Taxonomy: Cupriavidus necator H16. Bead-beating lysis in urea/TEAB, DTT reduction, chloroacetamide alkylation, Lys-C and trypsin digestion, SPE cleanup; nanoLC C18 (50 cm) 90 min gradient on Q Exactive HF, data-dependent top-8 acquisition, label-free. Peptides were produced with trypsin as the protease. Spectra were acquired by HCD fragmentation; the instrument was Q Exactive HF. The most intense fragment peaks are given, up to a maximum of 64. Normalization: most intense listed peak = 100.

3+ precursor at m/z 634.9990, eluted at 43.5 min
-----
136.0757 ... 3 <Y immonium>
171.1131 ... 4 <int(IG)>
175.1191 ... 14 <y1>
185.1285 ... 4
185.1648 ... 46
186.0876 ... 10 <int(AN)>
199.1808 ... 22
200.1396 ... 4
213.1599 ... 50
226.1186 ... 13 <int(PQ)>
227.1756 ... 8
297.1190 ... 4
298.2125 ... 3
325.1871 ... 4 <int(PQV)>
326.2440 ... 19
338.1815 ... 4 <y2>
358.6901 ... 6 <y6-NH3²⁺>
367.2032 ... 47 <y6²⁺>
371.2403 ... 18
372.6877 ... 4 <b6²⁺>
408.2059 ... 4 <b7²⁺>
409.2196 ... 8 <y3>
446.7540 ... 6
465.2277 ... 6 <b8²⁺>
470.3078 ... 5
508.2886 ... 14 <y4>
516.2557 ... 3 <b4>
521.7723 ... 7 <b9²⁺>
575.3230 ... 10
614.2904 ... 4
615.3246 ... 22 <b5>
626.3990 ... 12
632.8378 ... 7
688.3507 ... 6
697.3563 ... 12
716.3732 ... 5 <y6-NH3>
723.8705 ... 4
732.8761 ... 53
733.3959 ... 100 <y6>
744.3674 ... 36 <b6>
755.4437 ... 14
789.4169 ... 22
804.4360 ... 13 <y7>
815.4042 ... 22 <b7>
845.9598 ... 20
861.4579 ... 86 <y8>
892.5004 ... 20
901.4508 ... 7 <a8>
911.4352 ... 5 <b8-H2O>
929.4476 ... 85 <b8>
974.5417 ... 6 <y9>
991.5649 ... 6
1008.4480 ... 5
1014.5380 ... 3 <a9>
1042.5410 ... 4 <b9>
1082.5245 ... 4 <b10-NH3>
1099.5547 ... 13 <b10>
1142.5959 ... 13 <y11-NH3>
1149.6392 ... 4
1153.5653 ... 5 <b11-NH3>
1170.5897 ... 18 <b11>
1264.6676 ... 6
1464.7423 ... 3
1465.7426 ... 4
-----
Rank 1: [Delta:H(2)C(2)]-REFGVEANIGAPQVAYR 45%
Measured neutral mass: 1901.975 Da